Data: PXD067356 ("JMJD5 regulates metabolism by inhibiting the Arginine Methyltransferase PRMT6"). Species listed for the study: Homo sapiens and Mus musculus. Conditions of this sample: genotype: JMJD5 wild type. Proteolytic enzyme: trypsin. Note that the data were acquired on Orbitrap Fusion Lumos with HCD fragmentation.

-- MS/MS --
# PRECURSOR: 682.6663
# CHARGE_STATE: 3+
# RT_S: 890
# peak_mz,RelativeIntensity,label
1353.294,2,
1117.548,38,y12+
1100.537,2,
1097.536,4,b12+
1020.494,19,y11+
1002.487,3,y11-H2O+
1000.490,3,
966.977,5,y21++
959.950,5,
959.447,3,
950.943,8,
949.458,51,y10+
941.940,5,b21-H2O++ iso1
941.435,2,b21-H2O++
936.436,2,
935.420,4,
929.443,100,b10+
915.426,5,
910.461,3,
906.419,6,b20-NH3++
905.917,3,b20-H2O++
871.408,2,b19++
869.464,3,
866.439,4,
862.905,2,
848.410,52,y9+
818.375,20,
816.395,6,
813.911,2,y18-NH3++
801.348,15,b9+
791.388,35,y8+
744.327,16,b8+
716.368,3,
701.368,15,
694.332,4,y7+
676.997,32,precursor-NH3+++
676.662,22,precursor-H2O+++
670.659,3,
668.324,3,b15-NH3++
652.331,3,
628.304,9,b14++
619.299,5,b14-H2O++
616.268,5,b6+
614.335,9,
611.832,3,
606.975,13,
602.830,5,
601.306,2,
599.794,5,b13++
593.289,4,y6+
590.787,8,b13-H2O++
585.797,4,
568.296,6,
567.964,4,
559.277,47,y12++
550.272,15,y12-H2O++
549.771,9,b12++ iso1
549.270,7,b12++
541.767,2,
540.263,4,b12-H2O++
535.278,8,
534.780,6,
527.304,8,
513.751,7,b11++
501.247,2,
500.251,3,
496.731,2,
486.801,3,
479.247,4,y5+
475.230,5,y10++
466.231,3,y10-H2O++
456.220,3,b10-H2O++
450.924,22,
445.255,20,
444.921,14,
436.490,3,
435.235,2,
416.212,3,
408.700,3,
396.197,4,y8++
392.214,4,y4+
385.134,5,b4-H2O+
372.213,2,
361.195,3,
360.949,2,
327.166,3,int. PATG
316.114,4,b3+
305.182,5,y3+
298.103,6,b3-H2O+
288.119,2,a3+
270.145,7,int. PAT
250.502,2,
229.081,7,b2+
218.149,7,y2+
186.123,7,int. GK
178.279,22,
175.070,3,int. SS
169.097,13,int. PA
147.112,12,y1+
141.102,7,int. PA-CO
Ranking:
1) (+42.01)-ADSSGRGAGKPATGPTNSSSAK: confident, 99%
Theoretical neutral mass: 2044.9774 Da
Share of listed intensity explained: 70%
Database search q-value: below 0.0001
Source protein: HAUS augmin-like complex subunit 8 (HAUS8, Q9BT25)
Neutral mass: 2044.977 Da
Residues whose order the peaks leave open: S4-R6, G7-A8